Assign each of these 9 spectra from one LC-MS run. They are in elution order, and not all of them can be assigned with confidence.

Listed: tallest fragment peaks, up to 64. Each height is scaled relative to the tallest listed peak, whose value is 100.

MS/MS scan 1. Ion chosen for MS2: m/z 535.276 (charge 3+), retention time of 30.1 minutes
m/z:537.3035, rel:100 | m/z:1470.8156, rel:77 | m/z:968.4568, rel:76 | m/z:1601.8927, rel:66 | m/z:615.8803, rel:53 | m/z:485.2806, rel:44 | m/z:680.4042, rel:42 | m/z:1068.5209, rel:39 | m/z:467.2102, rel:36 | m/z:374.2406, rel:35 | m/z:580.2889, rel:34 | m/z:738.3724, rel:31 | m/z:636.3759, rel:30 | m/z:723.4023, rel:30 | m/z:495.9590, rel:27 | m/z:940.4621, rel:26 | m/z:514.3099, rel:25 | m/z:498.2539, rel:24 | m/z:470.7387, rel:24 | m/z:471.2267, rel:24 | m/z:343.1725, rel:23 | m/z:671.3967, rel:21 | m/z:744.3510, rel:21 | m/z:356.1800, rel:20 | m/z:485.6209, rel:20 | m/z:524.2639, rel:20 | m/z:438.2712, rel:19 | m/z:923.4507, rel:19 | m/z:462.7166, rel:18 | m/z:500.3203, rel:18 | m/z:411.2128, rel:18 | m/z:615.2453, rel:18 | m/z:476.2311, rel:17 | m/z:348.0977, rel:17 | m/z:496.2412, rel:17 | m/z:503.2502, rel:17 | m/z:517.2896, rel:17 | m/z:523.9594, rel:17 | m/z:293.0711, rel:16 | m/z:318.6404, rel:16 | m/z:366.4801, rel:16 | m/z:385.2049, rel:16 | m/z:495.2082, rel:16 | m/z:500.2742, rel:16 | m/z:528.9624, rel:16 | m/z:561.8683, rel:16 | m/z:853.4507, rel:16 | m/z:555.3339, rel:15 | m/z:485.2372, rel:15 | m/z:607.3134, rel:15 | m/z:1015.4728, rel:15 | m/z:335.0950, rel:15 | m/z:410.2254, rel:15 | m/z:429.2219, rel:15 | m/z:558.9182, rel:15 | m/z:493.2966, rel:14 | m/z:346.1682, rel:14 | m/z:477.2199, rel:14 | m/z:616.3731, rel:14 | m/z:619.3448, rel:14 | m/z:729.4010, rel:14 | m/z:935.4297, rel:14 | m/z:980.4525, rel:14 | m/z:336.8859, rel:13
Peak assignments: 374.2406 y3, 411.2128 b3-H2O, 429.2219 b3, 503.2502 y9++, 537.3035 y4, 619.3448 y5-NH3, 636.3759 y5, 723.4023 y6, 738.3724 y13++, 940.4621 a9, 968.4568 b9
Ranking:
#1 KYHLGQD[Dehydrated]GSVYLNK (confidence 0.75)
#2 KYHLGQDGS[Dehydrated]VYLNK (confidence 0.05)
#3 something unlisted (confidence 0.20)
The doubt is over which residue is modified.
Measured neutral mass: 1602.806 Da

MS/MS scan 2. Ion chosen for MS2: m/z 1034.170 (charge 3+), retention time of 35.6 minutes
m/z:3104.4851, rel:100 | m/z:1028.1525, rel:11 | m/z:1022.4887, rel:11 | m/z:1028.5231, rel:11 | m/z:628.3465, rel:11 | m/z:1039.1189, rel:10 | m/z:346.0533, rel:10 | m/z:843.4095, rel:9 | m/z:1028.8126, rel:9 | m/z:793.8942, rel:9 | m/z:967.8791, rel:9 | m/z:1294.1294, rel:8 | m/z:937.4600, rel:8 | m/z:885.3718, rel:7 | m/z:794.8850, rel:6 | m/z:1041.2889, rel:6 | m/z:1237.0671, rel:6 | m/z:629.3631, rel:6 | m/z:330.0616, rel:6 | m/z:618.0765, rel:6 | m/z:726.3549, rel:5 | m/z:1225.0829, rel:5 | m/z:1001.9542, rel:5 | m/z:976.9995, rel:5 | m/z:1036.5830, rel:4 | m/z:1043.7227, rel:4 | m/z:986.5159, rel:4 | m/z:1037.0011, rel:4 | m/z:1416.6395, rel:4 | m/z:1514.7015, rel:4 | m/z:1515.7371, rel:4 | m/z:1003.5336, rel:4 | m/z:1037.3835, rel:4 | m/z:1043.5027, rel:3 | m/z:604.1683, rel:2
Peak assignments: 628.3465 y6, 793.8942 b14++, 843.4095 b15++, 1028.1525 prec-H2O+++, 1225.0829 y23++, 1237.0671 b23++, 1514.7015 y15
Ranking:
#1 TTAQIHTNYRDGLDVNSN[Deamidated]NAATNPNGVNK (confidence 0.15)
#2 TTAQIHTNYRDGLDVN[Deamidated]SNNAATNPNGVNK (confidence 0.10)
#3 TTAQIHTNYRDGLDVNSNNAATN[Deamidated]PNGVNK (confidence 0.10)
#4 TTAQIHTNYRDGLDVNSNN[Deamidated]AATNPNGVNK (confidence 0.10)
#5 something unlisted (confidence 0.55)
The doubt is over which residue is modified.
Measured neutral mass: 3099.488 Da

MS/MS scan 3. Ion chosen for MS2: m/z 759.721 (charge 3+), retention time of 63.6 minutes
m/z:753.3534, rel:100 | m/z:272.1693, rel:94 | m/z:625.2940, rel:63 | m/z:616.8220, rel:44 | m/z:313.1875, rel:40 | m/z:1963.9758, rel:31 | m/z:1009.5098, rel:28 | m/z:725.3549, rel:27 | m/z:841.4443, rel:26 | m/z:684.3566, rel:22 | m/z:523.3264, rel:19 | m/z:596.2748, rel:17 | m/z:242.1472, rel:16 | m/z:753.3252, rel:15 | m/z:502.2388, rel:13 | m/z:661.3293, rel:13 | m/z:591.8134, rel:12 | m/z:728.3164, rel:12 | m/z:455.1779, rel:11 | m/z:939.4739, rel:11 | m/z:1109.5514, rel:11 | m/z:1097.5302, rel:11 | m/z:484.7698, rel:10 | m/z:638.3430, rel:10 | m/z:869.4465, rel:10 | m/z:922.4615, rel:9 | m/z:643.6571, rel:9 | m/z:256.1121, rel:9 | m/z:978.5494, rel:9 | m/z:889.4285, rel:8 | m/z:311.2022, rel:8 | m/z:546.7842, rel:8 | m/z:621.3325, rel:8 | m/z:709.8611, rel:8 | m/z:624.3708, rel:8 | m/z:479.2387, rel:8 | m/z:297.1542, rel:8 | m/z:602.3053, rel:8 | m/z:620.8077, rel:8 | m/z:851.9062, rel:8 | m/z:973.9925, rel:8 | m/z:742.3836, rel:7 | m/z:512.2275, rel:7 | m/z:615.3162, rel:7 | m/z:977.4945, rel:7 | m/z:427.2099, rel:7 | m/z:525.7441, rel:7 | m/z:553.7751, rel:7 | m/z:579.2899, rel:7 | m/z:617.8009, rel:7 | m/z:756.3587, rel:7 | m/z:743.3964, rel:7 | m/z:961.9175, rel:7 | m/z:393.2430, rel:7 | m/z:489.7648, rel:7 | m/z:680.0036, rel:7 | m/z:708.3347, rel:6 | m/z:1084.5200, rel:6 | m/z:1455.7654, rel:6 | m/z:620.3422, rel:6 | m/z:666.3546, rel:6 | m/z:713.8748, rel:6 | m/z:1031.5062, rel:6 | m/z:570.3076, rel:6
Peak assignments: none made
Ranking: none found
Measured neutral mass: 2276.141 Da

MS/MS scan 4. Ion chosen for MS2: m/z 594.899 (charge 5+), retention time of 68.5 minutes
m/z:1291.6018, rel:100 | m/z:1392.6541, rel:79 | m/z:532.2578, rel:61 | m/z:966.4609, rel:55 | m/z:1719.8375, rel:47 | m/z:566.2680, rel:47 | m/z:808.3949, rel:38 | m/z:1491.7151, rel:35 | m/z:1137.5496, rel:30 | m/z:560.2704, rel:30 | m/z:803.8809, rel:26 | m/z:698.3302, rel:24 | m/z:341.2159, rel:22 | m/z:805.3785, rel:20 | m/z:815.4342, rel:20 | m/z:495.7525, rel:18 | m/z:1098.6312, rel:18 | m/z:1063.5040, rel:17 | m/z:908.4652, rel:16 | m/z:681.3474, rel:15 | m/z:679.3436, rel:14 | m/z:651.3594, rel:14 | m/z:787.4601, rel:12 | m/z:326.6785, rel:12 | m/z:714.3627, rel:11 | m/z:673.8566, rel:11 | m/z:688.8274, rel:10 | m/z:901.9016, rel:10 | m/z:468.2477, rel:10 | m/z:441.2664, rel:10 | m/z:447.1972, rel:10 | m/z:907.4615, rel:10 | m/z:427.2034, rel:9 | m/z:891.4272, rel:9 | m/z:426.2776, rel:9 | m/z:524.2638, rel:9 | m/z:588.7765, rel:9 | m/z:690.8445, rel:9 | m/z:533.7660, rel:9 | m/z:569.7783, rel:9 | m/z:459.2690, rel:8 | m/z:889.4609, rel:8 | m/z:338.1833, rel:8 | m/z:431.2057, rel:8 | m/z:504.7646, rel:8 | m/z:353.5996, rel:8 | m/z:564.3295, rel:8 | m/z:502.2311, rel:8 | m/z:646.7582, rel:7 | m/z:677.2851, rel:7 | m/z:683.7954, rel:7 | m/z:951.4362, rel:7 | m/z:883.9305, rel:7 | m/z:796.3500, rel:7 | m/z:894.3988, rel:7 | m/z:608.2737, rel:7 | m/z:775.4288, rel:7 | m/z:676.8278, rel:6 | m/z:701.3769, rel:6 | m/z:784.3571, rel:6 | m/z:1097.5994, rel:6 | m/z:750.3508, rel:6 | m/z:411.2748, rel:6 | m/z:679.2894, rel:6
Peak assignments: 338.1833 b3, 341.2159 y3, 427.2034 int TPMP, 431.2057 y11+++, 495.7525 b10-H2O++, 504.7646 b10++, 532.2578 y9++, 560.2704 b11-H2O++, 566.2680 b6, 651.3594 a7, 673.8566 b13-NH3++, 679.3436 b7, 714.3627 y6, 803.8809 y14++, 808.3949 b8, 889.4609 b9-H2O, 907.4615 b9, 908.4652 y16-NH3++, 966.4609 y8, 1063.5040 y9, 1137.5496 b11, 1291.6018 y11, 1392.6541 y12, 1491.7151 y13, 1719.8375 y15
Ranking:
#1 SIHNGGIEVTEIIDVTPMPHN[Deamidated]GC[Carbamidomethyl]RPPK via the M+1 peak (confidence 0.90)
Measured neutral mass: 2969.459 Da (M+1 peak)

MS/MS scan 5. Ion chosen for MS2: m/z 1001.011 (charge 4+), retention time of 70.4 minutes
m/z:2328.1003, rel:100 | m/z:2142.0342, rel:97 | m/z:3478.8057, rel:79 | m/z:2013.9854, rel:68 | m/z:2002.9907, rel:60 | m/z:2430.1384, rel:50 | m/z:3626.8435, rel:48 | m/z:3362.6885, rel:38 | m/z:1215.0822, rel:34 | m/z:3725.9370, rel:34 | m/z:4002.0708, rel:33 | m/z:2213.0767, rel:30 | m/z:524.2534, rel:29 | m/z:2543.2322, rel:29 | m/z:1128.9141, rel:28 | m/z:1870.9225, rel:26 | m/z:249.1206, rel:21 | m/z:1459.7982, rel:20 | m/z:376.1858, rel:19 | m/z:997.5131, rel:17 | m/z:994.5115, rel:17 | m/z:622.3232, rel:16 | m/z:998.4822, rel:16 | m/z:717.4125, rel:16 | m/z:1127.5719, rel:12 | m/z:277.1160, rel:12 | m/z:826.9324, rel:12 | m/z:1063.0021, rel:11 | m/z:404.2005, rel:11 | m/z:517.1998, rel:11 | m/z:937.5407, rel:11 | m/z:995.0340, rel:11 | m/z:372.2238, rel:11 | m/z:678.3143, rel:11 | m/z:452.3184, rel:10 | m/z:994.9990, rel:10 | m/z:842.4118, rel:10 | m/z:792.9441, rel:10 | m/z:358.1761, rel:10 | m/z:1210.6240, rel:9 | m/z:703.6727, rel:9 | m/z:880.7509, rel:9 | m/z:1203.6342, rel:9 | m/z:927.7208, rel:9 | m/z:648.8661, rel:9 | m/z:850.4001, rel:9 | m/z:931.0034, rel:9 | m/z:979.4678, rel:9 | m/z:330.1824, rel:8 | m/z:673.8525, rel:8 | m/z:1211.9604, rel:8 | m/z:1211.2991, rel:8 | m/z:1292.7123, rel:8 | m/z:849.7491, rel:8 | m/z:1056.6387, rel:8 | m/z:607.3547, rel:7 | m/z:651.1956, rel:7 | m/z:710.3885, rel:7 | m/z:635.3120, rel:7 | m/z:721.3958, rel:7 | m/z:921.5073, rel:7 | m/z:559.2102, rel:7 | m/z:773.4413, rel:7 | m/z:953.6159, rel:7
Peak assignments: 249.1206 a2, 277.1160 b2, 358.1761 b3-H2O, 372.2238 y4, 376.1858 b3, 622.3232 b5, 673.8525 b12++, 721.3958 b13-H2O++, 826.9324 y16++, 850.4001 b7, 921.5073 b17-H2O++, 994.5115 b18++, 998.4822 y20-H2O++, 1063.0021 y21-NH3++, 1210.6240 b34+++, 1215.0822 y24++, 1292.7123 y13, 1459.7982 b13, 2013.9854 y20, 2142.0342 y21, 2213.0767 y22, 2328.1003 y23, 3362.6885 y33-NH3, 3478.8057 y34
Ranking:
#1 EFVFVNNGTKPLIITN[Deamidated]AQGSC[Carbamidomethyl]GC[Carbamidomethyl]TVPTSPKEPIAPGAK (confidence 0.65)
#2 EFVFVNNGTKPLIITNAQ[Deamidated]GSC[Carbamidomethyl]GC[Carbamidomethyl]TVPTSPKEPIAPGAK (confidence 0.15)
#3 something unlisted (confidence 0.20)
The doubt is over which residue is modified.
Measured neutral mass: 4000.015 Da

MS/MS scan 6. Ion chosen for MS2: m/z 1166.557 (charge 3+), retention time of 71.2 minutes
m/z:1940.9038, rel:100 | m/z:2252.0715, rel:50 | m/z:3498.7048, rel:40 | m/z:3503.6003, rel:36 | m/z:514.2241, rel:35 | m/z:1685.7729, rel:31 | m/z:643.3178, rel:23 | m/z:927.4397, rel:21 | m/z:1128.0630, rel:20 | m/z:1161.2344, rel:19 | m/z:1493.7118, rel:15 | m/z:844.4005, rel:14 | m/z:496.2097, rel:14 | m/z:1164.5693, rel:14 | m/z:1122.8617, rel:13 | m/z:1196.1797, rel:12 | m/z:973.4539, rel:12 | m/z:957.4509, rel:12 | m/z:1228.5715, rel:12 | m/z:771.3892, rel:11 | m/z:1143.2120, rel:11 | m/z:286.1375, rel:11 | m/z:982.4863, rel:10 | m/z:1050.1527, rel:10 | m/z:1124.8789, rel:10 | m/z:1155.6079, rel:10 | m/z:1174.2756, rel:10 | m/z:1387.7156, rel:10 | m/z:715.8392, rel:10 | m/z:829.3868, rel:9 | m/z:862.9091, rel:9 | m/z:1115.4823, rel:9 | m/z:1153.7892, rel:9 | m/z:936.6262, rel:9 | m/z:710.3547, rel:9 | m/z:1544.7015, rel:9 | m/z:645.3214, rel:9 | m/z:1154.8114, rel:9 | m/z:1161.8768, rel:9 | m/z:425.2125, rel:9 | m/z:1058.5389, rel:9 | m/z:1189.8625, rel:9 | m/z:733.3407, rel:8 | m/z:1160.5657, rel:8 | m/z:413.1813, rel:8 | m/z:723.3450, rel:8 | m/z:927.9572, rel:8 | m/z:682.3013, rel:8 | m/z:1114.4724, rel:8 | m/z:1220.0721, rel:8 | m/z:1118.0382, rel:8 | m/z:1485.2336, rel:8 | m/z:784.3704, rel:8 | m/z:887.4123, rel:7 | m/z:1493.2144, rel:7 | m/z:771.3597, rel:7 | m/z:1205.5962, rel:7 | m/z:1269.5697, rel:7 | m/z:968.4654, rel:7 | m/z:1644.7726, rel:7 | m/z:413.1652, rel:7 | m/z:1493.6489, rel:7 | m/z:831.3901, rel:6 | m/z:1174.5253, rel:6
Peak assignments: 286.1375 int PST, 413.1813 b4, 425.2125 y3, 496.2097 b5-H2O, 514.2241 b5, 643.3178 y5, 771.3892 y6, 829.3868 b8, 927.4397 y17++, 957.4509 y8, 1118.0382 y21-NH3++, 1160.5657 prec-H2O+++, 1228.5715 b12-H2O, 1644.7726 b16, 1685.7729 y15, 1940.9038 y18, 2252.0715 y21
Ranking:
#1 NNPSTPAFTNTTPTLSPAPSTDLTNAN[Deamidated]QFAYSR (confidence 0.75)
#2 NNPSTPAFTNTTPTLSPAPSTDLTNANQ[Deamidated]FAYSR (confidence 0.05)
#3 NNPSTPAFTNTTPTLSPAPSTDLTN[Deamidated]ANQFAYSR (confidence 0.05)
#4 something unlisted (confidence 0.15)
The doubt is over which residue is modified.
Measured neutral mass: 3496.649 Da

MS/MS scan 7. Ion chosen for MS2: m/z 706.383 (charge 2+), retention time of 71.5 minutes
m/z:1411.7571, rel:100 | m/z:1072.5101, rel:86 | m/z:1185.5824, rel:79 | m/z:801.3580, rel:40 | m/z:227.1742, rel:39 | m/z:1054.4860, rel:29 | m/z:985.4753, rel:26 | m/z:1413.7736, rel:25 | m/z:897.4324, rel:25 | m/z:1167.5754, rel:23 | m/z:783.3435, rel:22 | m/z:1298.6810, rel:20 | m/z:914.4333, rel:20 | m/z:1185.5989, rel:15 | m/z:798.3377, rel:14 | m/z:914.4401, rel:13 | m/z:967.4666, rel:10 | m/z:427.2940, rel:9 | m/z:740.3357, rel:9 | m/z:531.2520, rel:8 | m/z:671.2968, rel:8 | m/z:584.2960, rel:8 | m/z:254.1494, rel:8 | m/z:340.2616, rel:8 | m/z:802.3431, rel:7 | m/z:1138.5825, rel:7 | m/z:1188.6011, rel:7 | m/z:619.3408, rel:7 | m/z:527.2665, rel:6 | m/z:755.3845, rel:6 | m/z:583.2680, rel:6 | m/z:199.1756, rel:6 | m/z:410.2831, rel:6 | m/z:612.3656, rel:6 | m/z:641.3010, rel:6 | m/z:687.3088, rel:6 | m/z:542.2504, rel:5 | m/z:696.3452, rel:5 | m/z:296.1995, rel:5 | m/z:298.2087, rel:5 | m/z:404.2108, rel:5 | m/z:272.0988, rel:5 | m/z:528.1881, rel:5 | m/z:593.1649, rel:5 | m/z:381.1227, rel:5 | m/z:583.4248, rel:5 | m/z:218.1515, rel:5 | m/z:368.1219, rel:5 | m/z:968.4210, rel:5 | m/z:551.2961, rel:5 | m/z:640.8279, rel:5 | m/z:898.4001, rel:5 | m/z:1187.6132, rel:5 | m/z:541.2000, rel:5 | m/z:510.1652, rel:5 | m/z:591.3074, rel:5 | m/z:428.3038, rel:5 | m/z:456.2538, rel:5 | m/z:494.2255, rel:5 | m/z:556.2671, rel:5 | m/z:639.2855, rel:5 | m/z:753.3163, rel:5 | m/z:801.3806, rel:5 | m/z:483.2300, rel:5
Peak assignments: 227.1742 b2, 340.2616 b3, 404.2108 y3, 427.2940 b4, 584.2960 y10-H2O++, 640.8279 y11-H2O++, 687.3088 y5, 783.3435 y6-H2O, 801.3580 y6, 914.4333 y7, 967.4666 y8-H2O, 985.4753 y8, 1054.4860 y9-H2O, 1072.5101 y9, 1167.5754 y10-H2O, 1185.5824 y10, 1298.6810 y11, 1411.7571 prec
Ranking:
#1 LLLSAINN[Ammonia-loss]WEQK (confidence 0.55)
#2 LLLSAIN[Ammonia-loss]NWEQK (confidence 0.15)
#3 something unlisted (confidence 0.30)
The doubt is over which residue is modified.
Measured neutral mass: 1410.751 Da

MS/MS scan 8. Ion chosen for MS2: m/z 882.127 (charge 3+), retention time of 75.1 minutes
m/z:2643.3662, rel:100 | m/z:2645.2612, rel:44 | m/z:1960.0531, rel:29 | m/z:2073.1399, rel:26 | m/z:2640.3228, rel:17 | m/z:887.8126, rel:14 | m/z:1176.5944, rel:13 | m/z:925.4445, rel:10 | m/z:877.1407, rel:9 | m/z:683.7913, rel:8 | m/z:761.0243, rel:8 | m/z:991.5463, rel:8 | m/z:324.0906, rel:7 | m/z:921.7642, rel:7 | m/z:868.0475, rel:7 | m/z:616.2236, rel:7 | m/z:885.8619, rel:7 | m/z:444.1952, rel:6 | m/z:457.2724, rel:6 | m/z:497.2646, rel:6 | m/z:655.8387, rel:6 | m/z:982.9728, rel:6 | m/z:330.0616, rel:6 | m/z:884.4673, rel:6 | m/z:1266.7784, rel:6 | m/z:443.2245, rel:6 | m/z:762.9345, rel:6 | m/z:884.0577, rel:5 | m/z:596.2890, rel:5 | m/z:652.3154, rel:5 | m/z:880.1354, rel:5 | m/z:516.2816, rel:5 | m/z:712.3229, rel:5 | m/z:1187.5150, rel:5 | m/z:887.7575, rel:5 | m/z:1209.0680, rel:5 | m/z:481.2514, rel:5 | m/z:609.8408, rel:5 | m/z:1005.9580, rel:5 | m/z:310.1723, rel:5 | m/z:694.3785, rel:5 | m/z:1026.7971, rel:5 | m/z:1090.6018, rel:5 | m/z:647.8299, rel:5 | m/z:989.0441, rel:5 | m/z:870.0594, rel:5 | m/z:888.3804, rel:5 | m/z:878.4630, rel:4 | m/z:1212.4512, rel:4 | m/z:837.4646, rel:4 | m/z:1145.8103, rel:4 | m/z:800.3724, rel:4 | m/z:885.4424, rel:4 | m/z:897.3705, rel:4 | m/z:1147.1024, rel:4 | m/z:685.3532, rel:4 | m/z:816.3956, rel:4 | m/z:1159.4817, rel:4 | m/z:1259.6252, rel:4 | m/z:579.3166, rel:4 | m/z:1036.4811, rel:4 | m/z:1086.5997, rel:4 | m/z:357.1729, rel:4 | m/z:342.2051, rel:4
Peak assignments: 609.8408 y11++, 647.8299 b13-H2O++, 685.3532 b7, 878.4630 y8, 885.4424 b9, 925.4445 b10-NH3, 989.0441 b19++, 991.5463 y9, 1086.5997 y20++, 1090.6018 y10, 1147.1024 b22-NH3++, 1960.0531 y18, 2073.1399 y19
Ranking:
#1 AN[Deamidated]GQTVLAEGEKINQVLPLEGFSTK (confidence 0.65)
#2 ANGQ[Deamidated]TVLAEGEKINQVLPLEGFSTK (confidence 0.05)
#3 something unlisted (confidence 0.30)
The doubt is over which residue is modified.
Measured neutral mass: 2643.359 Da

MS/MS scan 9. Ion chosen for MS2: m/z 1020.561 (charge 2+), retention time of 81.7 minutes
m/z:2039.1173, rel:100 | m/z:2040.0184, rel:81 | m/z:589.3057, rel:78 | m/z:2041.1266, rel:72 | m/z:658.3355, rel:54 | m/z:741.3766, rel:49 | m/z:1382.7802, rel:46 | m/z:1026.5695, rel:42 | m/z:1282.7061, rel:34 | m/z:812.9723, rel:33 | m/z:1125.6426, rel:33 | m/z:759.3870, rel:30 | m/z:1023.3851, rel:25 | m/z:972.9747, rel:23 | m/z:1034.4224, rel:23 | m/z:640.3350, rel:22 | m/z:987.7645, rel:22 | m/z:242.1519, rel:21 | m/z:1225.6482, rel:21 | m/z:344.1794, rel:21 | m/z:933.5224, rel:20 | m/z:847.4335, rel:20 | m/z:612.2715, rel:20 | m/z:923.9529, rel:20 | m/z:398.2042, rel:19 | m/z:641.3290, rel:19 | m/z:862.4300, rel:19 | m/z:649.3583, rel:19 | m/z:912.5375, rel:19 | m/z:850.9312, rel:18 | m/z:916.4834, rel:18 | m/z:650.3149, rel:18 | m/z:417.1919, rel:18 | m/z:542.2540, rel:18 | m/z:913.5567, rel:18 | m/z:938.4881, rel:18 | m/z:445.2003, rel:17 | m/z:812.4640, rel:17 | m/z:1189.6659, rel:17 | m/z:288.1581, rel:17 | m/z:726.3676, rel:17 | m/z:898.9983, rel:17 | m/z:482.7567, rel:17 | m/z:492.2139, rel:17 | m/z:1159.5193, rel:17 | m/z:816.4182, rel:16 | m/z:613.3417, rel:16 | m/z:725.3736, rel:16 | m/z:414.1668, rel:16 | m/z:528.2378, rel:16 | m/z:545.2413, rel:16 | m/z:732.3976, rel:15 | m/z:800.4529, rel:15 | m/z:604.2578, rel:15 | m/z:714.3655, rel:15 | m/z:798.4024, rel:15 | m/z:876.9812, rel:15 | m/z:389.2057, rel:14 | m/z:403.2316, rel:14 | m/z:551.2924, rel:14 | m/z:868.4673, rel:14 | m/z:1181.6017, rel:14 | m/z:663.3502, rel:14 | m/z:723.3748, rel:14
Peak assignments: 288.1581 b3, 389.2057 a4, 403.2316 y3, 417.1919 b4, 528.2378 b5-NH3, 589.3057 y4, 640.3350 b6-H2O, 658.3355 b6, 741.3766 b7-H2O, 759.3870 b7, 798.4024 b8-H2O, 812.4640 y14++, 812.9723 y14++ 13C, 816.4182 b8, 868.4673 y15-NH3++, 876.9812 y15++, 912.5375 y7, 933.5224 y16++, 1026.5695 y8, 1125.6426 y9, 1225.6482 b12, 1382.7802 y12
Ranking:
#1 SSLEQLTGVVNPLIWEVR (confidence 0.99)
Measured neutral mass: 2039.107 Da

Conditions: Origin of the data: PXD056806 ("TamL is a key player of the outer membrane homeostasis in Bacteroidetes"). The sample was taken from Flavobacterium johnsoniae. Sample details: medium: CYE medium. Digestion: trypsin. Spectra were acquired on timsTOF Pro.